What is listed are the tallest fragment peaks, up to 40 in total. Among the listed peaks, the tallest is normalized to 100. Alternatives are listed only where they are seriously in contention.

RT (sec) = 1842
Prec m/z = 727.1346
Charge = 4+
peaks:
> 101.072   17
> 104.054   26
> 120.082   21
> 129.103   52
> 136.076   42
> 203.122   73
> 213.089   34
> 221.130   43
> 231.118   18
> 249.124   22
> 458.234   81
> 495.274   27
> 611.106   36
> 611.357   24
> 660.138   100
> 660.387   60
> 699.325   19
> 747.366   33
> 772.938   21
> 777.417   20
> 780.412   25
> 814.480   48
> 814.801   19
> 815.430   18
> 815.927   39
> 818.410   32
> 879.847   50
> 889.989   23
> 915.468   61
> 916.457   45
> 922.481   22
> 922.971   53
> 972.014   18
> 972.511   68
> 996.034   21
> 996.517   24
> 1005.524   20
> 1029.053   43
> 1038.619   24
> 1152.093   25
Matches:
1. MIIHPGQVELANKLYAPDPADVEWAK (prob. 90%)
Modifications: none | Calculated monoisotopic mass: 2904.4844 Da | Precursor mass error: +8.6 ppm | Cleavages seen: 8 of 25 | Protein match: Citrate lyase beta subunit-like (DEACI_2824, A0A8S0XZ75) | Position in protein: 220-245 | Organism: Acididesulfobacillus acetoxydans | Stretches of unproven order: M1-H4, P5-Q7, V8-E9, L10-L14, Y15-A16, P17-D18, D21-K26
Fragment assignments:
747.366: y6
818.410: y7
915.468: y8
458.234: y8²⁺
495.274: b4
777.417: b7
1005.524: b9
772.938: b14²⁺
889.989: b16²⁺
996.034: b18²⁺
129.103: y1-H2O
101.072: immonium Q
104.054: immonium M
136.076: immonium Y

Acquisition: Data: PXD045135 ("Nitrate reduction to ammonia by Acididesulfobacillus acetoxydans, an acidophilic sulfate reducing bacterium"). Source species: Acididesulfobacillus acetoxydans. The peptides result from digestion with trypsin. Mass spectrometer: Orbitrap Exploris 480. Fragmentation method: HCD.